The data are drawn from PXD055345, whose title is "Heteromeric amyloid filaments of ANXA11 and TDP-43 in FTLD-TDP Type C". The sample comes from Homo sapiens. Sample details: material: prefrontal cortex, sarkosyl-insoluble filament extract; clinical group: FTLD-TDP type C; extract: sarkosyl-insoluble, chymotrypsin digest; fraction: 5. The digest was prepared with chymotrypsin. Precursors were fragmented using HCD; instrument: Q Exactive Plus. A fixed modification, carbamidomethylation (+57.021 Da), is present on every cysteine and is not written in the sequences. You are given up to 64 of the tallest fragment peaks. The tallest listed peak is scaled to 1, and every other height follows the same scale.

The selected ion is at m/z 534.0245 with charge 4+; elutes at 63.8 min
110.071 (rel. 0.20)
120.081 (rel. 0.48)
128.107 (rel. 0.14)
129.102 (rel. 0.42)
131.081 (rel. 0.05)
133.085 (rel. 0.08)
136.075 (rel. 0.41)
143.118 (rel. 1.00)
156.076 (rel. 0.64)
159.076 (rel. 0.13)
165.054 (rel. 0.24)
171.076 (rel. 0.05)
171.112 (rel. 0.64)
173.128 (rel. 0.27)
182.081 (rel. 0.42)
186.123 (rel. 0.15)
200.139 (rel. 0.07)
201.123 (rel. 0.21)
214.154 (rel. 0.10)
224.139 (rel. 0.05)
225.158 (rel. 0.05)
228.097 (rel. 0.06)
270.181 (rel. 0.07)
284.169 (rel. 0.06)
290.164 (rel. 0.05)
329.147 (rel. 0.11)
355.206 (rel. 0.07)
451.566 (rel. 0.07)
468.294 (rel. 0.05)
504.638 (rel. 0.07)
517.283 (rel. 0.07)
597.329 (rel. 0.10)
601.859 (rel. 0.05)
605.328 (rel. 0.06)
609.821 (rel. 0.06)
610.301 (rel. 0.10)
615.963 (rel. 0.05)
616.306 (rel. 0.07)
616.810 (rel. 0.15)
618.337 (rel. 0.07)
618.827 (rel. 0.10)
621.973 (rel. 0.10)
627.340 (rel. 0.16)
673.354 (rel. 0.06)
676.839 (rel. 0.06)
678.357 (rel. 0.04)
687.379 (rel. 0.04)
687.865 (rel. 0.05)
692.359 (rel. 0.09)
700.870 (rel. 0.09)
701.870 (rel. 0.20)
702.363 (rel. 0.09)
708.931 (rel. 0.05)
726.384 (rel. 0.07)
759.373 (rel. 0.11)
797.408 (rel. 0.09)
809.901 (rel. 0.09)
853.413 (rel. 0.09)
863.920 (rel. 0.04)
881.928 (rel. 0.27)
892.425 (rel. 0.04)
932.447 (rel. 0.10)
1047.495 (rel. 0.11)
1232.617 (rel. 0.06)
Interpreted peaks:
156.08	y1
284.17	y2
355.21	y3
468.29	y4
597.33	y5
726.38	y6
797.41	y7
1047.50	y9
1232.62	y11
616.81	y11++
673.35	y12++
701.87	y13++
759.37	y14++
809.90	y15++
853.41	y16++
881.93	y17++
932.45	y18++
621.97	y18+++
171.11	b2
270.18	b3
290.16	y5-H2O++
143.12	a2
131.08	internal-TG-CO
159.08	internal-TG
173.13	internal-VT-CO
186.12	internal-GK
200.14	internal-AK
201.12	internal-VT
110.07	immonium H
136.08	immonium Y
Leading candidate: AVVTGSTDGIGKSYAEELAKH (99%)
Mods: none; Monoisotopic mass: 2132.0750 Da; Matched intensity: 60%; Backbone bonds with an ion: 17 of 20; Source protein: Very-long-chain 3-oxoacyl-CoA reductase (HSD17B12, Q53GQ0); Position in protein: 53-73; Taxon: Homo sapiens